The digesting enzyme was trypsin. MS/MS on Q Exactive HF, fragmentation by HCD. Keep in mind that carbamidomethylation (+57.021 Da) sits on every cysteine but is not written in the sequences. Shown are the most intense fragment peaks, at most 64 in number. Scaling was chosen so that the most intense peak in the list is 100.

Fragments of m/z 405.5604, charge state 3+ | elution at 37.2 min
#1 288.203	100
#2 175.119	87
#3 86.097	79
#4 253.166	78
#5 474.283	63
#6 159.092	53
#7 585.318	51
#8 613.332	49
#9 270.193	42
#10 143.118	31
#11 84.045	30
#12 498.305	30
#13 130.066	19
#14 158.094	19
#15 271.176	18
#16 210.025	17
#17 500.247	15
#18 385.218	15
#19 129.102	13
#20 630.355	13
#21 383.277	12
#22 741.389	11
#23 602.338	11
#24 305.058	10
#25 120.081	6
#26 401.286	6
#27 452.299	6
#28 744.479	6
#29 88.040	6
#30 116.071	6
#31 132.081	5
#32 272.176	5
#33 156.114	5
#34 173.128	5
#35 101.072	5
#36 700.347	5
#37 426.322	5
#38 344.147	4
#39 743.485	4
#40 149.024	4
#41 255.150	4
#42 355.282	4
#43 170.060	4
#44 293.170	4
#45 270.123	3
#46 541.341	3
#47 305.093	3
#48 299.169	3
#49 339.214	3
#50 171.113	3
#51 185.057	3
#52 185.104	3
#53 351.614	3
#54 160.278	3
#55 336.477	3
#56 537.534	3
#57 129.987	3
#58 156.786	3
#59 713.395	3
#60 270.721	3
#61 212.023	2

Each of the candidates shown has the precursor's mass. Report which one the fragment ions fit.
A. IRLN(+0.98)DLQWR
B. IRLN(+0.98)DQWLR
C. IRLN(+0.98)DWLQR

Answer: B

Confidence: 99%
Assigned peaks: 175.119 y1 | 288.203 y2 | 474.283 y3 | 602.338 y4 | 270.193 b2 | 383.277 b3 | 498.305 b4 | 613.332 b5 | 741.389 b6 | 158.094 y1-NH3 | 271.176 y2-NH3 | 585.318 y4-NH3 | 700.347 y5-NH3 | 253.166 b2-NH3 | 355.282 a3 | 713.395 a6 | 344.147 LN(+0.98)D internal | 385.218 RLN(+0.98) internal | 500.247 RLN(+0.98)D internal | 84.045 Q-NH3 immonium | 86.097 L/I immonium | 88.040 D immonium | 101.072 Q immonium | 159.092 W immonium